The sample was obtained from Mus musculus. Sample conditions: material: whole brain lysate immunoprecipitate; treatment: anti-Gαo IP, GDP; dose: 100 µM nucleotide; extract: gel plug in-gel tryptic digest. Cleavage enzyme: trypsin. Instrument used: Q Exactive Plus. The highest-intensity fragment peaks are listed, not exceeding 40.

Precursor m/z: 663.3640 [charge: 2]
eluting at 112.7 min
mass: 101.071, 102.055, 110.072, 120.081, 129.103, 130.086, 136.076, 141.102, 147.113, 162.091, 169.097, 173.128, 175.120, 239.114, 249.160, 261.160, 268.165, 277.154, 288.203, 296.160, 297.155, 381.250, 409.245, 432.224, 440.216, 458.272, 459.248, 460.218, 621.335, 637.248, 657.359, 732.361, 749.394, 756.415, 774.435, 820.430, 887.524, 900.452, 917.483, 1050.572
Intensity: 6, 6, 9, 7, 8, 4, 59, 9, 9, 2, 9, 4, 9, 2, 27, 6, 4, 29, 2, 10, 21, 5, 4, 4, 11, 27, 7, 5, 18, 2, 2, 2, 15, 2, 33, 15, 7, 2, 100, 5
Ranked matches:
1. (-17.03)-QALLPAQYPVSR [0.99]
Elemental formula: C61H96N16O17
Precursor mass error: -0.4 ppm
Annotated peaks:
- 101.071: immonium Q
- 136.076: immonium Y
- 141.102: internal PA-CO
- 169.097: internal PA
- 175.120: y1
- 268.165: a3
- 296.160: b3
- 297.155: internal PAQ
- 381.250: a4
- 409.245: b4
- 458.272: y4
- 459.248: y8 2+
- 460.218: internal PAQY
- 621.335: y5
- 732.361: y6-NH3
- 749.394: y6
- 820.430: y7
- 900.452: y8-NH3
- 917.483: y8